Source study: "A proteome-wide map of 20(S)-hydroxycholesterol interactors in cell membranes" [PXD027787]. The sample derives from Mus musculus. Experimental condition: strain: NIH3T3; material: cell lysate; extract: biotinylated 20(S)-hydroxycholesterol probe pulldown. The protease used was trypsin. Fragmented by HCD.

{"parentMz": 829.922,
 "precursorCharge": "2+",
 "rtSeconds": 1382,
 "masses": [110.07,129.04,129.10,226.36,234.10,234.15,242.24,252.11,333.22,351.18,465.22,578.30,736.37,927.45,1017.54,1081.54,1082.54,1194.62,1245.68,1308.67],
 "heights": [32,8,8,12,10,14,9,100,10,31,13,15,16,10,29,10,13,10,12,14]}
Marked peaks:
y2 234.15
y3 333.22
y7 736.37
y10 1081.54
y11 1194.62
y12 1308.67
b3 252.11
b4 351.18
b5 465.22
b6 578.30
y1-18 129.10
y10-64 1017.54
b3-18 234.10
H immonium 110.07
y10 M+1 1082.54
Ranking:
- GGHVNLTMLGAM[Oxidation]QVSK | 85%
Mods: oxidation on M12 | Elemental formula: C69H119N21O22S2 | Calculated mass: 1657.8280 Da | Intensity explained: 86% | Bonds covered: 7 of 15 | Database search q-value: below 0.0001 | Residues the ladder does not order: G1-H3, T7-L9, G10-Q13, S15-K16